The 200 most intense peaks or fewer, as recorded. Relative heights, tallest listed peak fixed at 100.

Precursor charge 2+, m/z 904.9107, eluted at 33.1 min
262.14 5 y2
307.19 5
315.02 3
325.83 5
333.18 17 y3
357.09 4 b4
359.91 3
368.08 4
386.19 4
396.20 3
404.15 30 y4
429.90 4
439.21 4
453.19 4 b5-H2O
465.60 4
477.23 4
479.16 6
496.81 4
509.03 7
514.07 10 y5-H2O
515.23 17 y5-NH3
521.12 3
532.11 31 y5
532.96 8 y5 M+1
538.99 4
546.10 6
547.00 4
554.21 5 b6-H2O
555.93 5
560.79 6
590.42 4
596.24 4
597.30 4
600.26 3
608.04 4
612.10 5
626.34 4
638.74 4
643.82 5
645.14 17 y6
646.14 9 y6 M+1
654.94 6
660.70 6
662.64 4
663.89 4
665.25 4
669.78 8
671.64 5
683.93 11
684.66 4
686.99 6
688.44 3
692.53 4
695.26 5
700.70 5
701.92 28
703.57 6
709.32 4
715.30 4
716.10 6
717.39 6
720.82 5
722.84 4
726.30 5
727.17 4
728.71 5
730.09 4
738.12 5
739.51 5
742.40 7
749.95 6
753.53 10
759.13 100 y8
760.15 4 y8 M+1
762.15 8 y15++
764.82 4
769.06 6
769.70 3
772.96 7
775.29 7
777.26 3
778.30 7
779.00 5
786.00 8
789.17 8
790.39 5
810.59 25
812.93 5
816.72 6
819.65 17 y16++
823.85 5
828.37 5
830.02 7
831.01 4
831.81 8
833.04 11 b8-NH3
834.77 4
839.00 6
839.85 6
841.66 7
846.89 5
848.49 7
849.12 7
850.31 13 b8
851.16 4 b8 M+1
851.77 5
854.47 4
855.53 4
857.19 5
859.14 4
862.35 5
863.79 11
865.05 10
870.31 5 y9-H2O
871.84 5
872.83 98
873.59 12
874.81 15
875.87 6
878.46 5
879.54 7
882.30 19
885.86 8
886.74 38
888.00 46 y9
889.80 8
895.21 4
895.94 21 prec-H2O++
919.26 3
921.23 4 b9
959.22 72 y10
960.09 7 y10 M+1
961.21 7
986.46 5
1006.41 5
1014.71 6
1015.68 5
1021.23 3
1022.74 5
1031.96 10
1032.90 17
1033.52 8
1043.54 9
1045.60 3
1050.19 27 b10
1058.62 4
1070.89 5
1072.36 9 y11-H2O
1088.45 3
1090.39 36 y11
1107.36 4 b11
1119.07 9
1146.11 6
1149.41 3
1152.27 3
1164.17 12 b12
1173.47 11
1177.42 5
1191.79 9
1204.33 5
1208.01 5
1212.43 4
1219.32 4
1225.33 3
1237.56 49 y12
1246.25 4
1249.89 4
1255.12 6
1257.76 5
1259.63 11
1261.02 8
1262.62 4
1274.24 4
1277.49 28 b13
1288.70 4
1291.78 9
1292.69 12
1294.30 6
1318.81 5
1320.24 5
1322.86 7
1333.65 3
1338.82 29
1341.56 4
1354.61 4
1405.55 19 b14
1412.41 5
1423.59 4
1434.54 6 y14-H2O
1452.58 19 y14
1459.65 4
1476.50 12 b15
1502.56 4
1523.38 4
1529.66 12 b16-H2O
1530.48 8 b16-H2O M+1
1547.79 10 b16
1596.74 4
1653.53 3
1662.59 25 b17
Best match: IGDANTM(+15.99)MAEGGIQAADK
Confidence in the match: 95%
Other candidates: -
Elemental formula: C72H121N21O29S2
Calculated monoisotopic mass: 1807.8080 Da
Error: -0.7 ppm
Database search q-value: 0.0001
Residues whose order the peaks leave open: I1-G2, N5-T6

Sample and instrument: The digesting enzyme was trypsin. Instrument = Orbitrap Fusion Lumos; fragmentation = CID. MS2 resolution: low (0.5 m/z tolerance).